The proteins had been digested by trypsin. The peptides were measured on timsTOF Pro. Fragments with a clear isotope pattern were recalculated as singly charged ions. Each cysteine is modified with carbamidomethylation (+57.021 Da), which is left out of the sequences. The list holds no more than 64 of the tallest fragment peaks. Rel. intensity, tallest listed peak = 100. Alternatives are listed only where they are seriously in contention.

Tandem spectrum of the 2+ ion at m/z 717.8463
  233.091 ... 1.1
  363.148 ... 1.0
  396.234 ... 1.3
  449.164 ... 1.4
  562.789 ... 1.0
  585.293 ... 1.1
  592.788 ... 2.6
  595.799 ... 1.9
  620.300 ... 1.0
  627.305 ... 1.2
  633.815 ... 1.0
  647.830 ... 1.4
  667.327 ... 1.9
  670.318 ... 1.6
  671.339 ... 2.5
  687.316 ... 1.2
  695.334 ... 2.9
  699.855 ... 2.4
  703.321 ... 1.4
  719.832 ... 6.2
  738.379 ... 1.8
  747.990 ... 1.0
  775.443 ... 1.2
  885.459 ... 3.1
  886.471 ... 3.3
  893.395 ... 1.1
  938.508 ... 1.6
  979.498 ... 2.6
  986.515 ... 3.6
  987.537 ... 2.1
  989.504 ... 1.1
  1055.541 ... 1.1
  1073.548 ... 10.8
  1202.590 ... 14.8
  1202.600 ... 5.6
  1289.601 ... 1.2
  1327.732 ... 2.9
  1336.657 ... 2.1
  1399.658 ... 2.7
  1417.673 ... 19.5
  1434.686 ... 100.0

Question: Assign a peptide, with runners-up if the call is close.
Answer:
#1 TMESTK[+86.0368]EFFTK - 90%

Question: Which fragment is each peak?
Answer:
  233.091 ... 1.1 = n/a
  363.148 ... 1.0 = n/a
  396.234 ... 1.3 = n/a
  449.164 ... 1.4 = b4
  562.789 ... 1.0 = n/a
  585.293 ... 1.1 = n/a
  592.788 ... 2.6 = y9-H2O^2
  595.799 ... 1.9 = n/a
  620.300 ... 1.0 = n/a
  627.305 ... 1.2 = n/a
  633.815 ... 1.0 = n/a
  647.830 ... 1.4 = n/a
  667.327 ... 1.9 = y10^2
  670.318 ... 1.6 = n/a
  671.339 ... 2.5 = y5
  687.316 ... 1.2 = n/a
  695.334 ... 2.9 = n/a
  699.855 ... 2.4 = n/a
  703.321 ... 1.4 = n/a
  719.832 ... 6.2 = n/a
  738.379 ... 1.8 = n/a
  747.990 ... 1.0 = n/a
  775.443 ... 1.2 = n/a
  885.459 ... 3.1 = y6
  886.471 ... 3.3 = n/a
  893.395 ... 1.1 = b7
  938.508 ... 1.6 = n/a
  979.498 ... 2.6 = n/a
  986.515 ... 3.6 = y7
  987.537 ... 2.1 = n/a
  989.504 ... 1.1 = n/a
  1055.541 ... 1.1 = y8-H2O
  1073.548 ... 10.8 = y8
  1202.590 ... 14.8 = y9
  1202.600 ... 5.6 = n/a
  1289.601 ... 1.2 = n/a
  1327.732 ... 2.9 = n/a
  1336.657 ... 2.1 = n/a
  1399.658 ... 2.7 = n/a
  1417.673 ... 19.5 = n/a
  1434.686 ... 100.0 = p

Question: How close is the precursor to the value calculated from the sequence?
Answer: Calc. m/z 717.8447, error +2.2 ppm.

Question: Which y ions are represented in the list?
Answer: y5, y6, y7, y8, y9 and y10.

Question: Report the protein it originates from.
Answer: UDP-N-acetylhexosamine pyrophosphorylase (Uap1, Q91YN5), residues 170 to 180.

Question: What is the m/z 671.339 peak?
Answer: The ion y5 gives the peak at m/z 671.339; it corresponds to the last 5 residues (EFFTK), charge 1+.